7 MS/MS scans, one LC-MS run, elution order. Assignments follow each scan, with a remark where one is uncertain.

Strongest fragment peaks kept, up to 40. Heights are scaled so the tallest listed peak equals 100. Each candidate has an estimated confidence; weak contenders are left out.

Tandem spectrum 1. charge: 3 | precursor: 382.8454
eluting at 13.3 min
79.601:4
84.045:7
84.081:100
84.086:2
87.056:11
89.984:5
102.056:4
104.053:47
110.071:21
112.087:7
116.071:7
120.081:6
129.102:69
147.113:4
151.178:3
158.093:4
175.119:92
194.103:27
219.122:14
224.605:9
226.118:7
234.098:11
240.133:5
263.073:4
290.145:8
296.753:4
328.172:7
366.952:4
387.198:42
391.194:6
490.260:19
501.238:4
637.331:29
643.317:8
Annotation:
84.045  E-H2O immonium
84.081  K-NH3 immonium
87.056  N immonium
102.056  E immonium
104.053  M immonium
112.087  R-NH3 immonium
158.093  y1-NH3
175.119  y1
194.103  y3²⁺
290.145  y2
387.198  y3
501.238  y4
643.317  y6
First choice: MDKEAANPDR, probability 85%
Modifications: none
Precursor mass error: +0.7 ppm
Protein's organism: Priestia megaterium
Stretches of unproven order: M1-E4

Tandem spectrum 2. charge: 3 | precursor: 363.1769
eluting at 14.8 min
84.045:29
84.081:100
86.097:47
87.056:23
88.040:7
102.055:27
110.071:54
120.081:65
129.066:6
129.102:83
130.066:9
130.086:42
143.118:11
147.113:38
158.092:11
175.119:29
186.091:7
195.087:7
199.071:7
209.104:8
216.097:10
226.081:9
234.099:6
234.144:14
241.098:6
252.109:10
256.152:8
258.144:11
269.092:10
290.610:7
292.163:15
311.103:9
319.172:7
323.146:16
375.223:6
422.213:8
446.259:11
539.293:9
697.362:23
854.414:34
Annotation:
84.045  E-H2O immonium
84.081  K-NH3 immonium
87.056  a1
102.055  E immonium
110.071  H immonium
120.081  F immonium
129.102  y1-H2O
130.066  y2-NH3²⁺
130.086  y1-NH3
147.113  y1
216.097  a2
226.081  b2-H2O
252.109  internal GGH
258.144  y2-H2O
292.163  y5²⁺
323.146  internal GGHA
375.223  y3
446.259  y4
697.362  y7
First choice: NEFGGHAVEK, probability 95%
Modifications: none
Precursor mass error: -0.5 ppm
Stretches of unproven order: N1-F3, V8-E9

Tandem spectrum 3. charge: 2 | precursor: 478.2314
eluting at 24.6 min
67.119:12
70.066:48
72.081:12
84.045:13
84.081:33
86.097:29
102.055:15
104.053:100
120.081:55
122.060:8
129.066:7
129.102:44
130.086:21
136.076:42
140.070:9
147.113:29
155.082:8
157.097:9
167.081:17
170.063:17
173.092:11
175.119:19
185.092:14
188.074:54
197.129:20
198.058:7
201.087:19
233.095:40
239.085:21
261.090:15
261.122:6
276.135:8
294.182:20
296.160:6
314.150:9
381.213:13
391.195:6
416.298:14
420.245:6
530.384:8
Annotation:
72.081  V immonium
84.045  E-H2O immonium
84.081  K-NH3 immonium
102.055  E immonium
104.053  M immonium
120.081  F immonium
129.102  y1-H2O
130.086  y1-NH3
147.113  y1
233.095  a2
261.090  b2
420.245  y4
First choice: MEFQSSVK, probability 40%

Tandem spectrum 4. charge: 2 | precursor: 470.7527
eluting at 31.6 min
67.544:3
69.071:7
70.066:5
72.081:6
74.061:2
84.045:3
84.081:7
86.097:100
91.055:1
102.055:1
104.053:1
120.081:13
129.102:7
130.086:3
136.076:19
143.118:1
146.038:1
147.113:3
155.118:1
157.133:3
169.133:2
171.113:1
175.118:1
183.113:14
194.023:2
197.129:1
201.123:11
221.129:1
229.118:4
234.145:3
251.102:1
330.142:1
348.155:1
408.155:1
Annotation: no ion series assigned
First choice: not identified

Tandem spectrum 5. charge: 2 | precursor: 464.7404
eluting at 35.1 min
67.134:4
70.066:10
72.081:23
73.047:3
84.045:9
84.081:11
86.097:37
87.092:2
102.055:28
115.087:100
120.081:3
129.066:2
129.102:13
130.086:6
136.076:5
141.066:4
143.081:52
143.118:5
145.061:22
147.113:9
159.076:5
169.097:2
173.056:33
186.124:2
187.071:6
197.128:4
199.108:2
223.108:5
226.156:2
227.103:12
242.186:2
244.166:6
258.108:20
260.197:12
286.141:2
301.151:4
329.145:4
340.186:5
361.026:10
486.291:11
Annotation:
70.066  P immonium
84.045  E-H2O immonium
84.081  K-NH3 immonium
102.055  E immonium
115.087  a2
129.102  y1-H2O
130.086  y1-NH3
143.081  b2
147.113  y1
226.156  y2-H2O
244.166  y2
258.108  internal AGE
286.141  internal SPT
301.151  a4
329.145  b4
First choice: AAGEASPTPK, probability 60%

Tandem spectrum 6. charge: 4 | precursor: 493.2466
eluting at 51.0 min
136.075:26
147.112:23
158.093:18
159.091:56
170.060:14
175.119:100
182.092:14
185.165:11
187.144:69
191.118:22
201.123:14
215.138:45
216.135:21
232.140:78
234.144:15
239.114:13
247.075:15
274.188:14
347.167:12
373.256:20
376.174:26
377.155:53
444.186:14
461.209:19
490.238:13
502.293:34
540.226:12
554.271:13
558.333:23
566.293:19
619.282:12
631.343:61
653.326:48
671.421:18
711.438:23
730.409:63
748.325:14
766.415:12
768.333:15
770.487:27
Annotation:
158.093  y1-NH3
175.119  y1
239.114  b2-H2O
274.188  y2
373.256  y3
376.174  b3-H2O
377.155  b3-NH3
502.293  y4
619.282  b5-NH3
631.343  y5
730.409  y6
748.325  b6-NH3
First choice: QQHIEEMESKVEEVVR, probability 90%
Modifications: none
Precursor mass error: -0.1 ppm
Protein's organism: Priestia megaterium
Stretches of unproven order: Q1-K10

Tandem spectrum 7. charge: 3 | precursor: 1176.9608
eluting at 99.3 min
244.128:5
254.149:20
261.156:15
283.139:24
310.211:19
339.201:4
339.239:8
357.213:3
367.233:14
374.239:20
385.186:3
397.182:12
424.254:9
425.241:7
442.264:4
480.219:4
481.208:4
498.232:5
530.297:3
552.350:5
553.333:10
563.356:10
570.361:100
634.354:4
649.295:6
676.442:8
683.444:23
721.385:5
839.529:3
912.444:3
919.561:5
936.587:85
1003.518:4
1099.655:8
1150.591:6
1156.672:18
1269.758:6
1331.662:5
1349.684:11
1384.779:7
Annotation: no ion series assigned
First choice: unassigned

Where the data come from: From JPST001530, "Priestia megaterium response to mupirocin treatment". The sample derives from Priestia megaterium NBRC 15308 = ATCC 14581. The peptides result from digestion with trypsin. Source instrument: Q Exactive.